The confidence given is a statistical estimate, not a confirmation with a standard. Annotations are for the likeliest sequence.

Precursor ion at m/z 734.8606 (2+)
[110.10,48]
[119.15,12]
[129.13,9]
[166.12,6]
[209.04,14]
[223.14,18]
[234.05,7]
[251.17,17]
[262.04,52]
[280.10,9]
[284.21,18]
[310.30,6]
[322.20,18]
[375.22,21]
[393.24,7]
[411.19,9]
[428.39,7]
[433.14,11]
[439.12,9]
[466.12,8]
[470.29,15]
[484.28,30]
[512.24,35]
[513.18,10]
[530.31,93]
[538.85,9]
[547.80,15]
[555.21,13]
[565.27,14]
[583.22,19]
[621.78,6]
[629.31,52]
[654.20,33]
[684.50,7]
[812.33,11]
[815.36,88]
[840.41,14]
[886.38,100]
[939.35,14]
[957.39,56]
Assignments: y5 433.14, y6 530.31, y7 629.31, y8 815.36, y9 886.38, y10 957.39, y11(2+) 547.80, y13(2+) 684.50, b2 262.04, b3 375.22, b4 512.24, b5 583.22, b6 654.20, b7 840.41, b8 939.35, b5-H2O 565.27, a2 234.05, a4 484.28, a5 555.21, a7 812.33, b8(2+) or y10-H2O(2+) 470.29, imm H 110.10, b4 iso1 513.18
First choice: TC(cam)LHAAWVPGSGGR, probability 99%
Calculated monoisotopic mass: 1467.7041 Da; Mass error: +1.7 ppm; Explained intensity: 81%; Bonds covered: 9 of 13; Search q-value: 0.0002

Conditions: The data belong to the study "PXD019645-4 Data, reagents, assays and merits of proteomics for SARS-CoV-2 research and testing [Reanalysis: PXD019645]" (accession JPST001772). The sample was digested using trypsin. Spectrometer: Orbitrap Fusion Lumos. Fragment m/z values are accurate only to about 0.5.